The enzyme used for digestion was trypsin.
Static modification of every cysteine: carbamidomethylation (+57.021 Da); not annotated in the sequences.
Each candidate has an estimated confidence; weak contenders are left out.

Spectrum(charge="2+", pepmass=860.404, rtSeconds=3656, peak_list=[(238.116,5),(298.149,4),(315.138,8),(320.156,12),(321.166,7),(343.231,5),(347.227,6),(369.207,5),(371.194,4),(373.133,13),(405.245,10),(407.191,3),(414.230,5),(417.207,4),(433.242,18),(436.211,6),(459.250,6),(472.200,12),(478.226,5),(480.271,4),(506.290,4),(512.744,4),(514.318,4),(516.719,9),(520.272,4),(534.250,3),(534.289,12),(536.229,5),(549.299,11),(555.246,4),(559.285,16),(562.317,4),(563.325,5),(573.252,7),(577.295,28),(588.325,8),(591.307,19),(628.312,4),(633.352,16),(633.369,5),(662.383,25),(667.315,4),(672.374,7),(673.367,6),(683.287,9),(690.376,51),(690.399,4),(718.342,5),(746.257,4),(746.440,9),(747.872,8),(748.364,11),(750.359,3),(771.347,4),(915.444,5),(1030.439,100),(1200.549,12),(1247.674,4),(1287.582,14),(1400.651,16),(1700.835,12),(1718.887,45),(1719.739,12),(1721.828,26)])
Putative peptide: GVYISGLPYSFCNSR
Posterior probability: 0.99
Other contenders: nothing close
PTMs: only the fixed ones | Molecular formula: C77H114N20O23S | Monoisotopic mass: 1718.8086 Da | Intensity explained: 48% | Cleavages seen: 7 of 14 | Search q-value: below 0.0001 | Stretches of unproven order: G1-Y3, P8-S10, C12-R15
Peak labels:
- b3+, 320.156
- a4+, 405.245
- b4+, 433.242
- b5+, 520.272
- y4+, 536.229
- a6+, 549.299
- b6-H2O+, 559.285
- b6+, 577.295
- a7+, 662.383
- b7-H2O+, 672.374
- y5+, 683.287
- b7+, 690.376
- y8+, 1030.439
- y10+, 1200.549
- y11+, 1287.582
- y12+, 1400.651